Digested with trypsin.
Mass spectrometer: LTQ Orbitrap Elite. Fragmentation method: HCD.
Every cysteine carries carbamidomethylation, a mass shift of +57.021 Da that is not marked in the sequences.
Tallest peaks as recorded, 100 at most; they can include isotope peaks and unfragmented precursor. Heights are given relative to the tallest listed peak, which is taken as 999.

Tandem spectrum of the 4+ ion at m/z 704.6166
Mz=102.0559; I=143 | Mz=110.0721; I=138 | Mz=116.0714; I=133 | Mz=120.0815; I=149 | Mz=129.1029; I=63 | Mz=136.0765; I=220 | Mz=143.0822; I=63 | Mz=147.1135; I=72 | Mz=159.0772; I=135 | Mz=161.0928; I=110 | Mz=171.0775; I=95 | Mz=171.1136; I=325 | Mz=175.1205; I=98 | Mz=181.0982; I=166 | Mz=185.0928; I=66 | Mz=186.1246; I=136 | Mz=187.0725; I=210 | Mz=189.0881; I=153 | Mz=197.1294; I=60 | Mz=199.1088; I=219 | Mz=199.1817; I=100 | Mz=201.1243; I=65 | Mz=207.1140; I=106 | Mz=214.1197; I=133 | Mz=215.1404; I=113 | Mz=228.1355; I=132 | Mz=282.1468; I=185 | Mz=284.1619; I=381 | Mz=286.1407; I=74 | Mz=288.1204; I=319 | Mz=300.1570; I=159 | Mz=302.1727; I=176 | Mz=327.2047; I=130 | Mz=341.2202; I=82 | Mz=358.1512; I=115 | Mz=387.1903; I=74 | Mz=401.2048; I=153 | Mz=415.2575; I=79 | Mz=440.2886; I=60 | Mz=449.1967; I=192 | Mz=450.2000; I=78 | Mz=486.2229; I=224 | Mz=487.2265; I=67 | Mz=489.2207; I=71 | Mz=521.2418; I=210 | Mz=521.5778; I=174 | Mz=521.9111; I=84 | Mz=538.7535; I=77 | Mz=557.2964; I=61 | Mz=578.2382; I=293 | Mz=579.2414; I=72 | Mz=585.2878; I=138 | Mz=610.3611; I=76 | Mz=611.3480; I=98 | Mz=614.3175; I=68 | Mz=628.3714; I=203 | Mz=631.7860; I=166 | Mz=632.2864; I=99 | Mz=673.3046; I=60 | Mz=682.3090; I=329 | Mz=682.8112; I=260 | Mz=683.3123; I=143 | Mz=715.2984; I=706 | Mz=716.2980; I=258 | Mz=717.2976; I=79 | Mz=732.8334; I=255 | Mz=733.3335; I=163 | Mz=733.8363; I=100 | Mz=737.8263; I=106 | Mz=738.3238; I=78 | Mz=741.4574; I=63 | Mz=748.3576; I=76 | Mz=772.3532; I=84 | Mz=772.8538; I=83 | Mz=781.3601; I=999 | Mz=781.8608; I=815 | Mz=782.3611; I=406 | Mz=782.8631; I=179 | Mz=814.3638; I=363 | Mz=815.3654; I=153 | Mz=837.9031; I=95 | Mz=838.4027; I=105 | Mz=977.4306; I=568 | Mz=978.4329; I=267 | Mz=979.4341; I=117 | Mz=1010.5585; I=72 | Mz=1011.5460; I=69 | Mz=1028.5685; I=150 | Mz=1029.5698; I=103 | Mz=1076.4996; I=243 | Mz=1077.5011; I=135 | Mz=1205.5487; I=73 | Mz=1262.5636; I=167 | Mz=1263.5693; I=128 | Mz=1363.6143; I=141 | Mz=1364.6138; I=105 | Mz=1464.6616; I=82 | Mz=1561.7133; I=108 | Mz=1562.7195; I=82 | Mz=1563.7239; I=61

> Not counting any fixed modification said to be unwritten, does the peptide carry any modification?
None.

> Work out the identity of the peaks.
175.1205: y1, 449.1967: y3, 578.2382: y4, 715.2984: y5, 358.1512: y5++, 814.3638: y6, 977.4306: y7, 489.2207: y7++, 1076.4996: y8, 538.7535: y8++, 1205.5487: y9, 1262.5636: y10, 631.7860: y10++, 1363.6143: y11, 682.3090: y11++, 1464.6616: y12, 732.8334: y12++, 1561.7133: y13, 781.3601: y13++, 521.2418: y13+++, 837.9031: y14++, 189.0881: b2, 302.1727: b3, 415.2575: b4, 628.3714: b6, 741.4574: b7, 1028.5685: b10, 673.3046: y11-H2O++, 772.3532: y13-H2O++, 171.0775: b2-H2O, 284.1619: b3-H2O, 610.3611: b6-H2O, 611.3480: b6-NH3, 1010.5585: b10-H2O, 1011.5460: b10-NH3, 161.0928: a2, 159.0772: internal TG, 171.1136: internal PT-CO, 181.0982: internal PT-H2O, 186.1246: internal NV-CO, 187.0725: internal GE, 197.1294: internal TL-H2O, 199.1088: internal PT, 214.1197: internal NV, 215.1404: internal TL, 228.1355: internal IN, 282.1468: internal GEL-H2O, 286.1407: internal GEV, 288.1204: internal TGE, 300.1570: internal GEL, 327.2047: internal INV, 341.2202: internal LIN, 387.1903: internal TGEV, 401.2048: internal LTGE, 440.2886: internal LINV, 486.2229: internal PTTGE, 585.2878: internal PTTGEV, 102.0559: Imm-E, 110.0721: Imm-H, 136.0765: Imm-Y, 450.2000: y3 isotope, 487.2265: internal PTTGE isotope, 521.5778: y13+++ isotope, 521.9111: y13+++ 2nd isotope, 579.2414: y4 isotope, 632.2864: y10++ isotope, 682.8112: y11++ isotope, 683.3123: y11++ 2nd isotope, 716.2980: y5 isotope, 717.2976: y5 2nd isotope, 733.3335: y12++ isotope, 733.8363: y12++ 2nd isotope, 772.8538: y13-H2O++ isotope, 781.8608: y13++ isotope, 782.3611: y13++ 2nd isotope, 782.8631: y13++ 3rd isotope, 815.3654: y6 isotope, 838.4027: y14++ isotope, 978.4329: y7 isotope, 979.4341: y7 2nd isotope, 1029.5698: b10 isotope, 1077.5011: y8 isotope, 1263.5693: y10 isotope, 1364.6138: y11 isotope, 1562.7195: y13 isotope, 1563.7239: y13 2nd isotope

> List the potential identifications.
STLINVLTGELLPTTGEVYVHENCR
Estimated confidence: 99%

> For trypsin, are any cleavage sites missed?
There are none.

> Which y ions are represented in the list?
y1, y3, y4, y5, y6, y7, y8, y9, y10, y11, y12, y13 and y14.